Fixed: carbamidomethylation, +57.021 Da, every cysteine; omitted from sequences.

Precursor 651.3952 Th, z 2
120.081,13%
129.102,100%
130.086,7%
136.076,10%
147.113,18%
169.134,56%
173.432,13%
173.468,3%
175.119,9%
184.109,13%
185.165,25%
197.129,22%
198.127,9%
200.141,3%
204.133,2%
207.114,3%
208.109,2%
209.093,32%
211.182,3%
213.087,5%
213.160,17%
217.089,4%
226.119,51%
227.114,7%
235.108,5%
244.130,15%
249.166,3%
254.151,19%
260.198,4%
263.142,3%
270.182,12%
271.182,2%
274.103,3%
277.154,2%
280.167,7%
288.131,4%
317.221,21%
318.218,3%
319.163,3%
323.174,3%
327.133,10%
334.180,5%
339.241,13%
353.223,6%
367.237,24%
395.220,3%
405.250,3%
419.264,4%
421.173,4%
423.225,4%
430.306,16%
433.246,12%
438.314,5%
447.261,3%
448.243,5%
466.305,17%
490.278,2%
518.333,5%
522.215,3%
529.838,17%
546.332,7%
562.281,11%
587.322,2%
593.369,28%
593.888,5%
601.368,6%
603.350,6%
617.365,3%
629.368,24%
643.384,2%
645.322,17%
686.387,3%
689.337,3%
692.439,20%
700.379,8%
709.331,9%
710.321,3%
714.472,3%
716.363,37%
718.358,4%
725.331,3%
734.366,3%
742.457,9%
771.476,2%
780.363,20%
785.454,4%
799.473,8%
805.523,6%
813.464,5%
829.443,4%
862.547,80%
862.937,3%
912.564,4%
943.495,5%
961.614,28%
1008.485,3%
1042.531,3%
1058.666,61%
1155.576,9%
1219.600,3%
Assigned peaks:
mz,ion
147.11,y1
260.20,y2
317.22,y3
430.31,y4
593.37,y5
692.44,y6
805.52,y7
862.55,y8
961.61,y9
1058.67,y10
529.84,y10^2+
593.89,y11^2+
244.13,b2
129.10,y1-H2O
130.09,y1-NH3
226.12,b2-H2O
323.17,b3-H2O
423.23,b4-NH3
254.15,internal PVG
270.18,internal VGL
334.18,internal YIG
367.24,internal PVGL
433.25,internal GLVY
447.26,internal YIGI
466.31,internal PVGLV
629.37,internal PVGLVY
136.08,Y immonium
Proposed peptide: DKPVGLVYIGIK
Confidence: 99%
Modifications: none; Calculated monoisotopic mass: 1300.7755 Da; Mass error: +0.3 ppm; Share of listed intensity explained: 52%; Bonds covered: 11 of 11; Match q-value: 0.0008; From protein: CinA-like protein (FN1929, Q8RHR9)

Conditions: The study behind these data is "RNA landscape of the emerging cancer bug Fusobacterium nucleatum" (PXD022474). Sample: Fusobacterium nucleatum subsp. nucleatum ATCC 23726. Recorded for this sample: strain: ATCC 23726. The enzyme used for digestion was trypsin. Fragmentation by HCD; spectra measured on Orbitrap Fusion.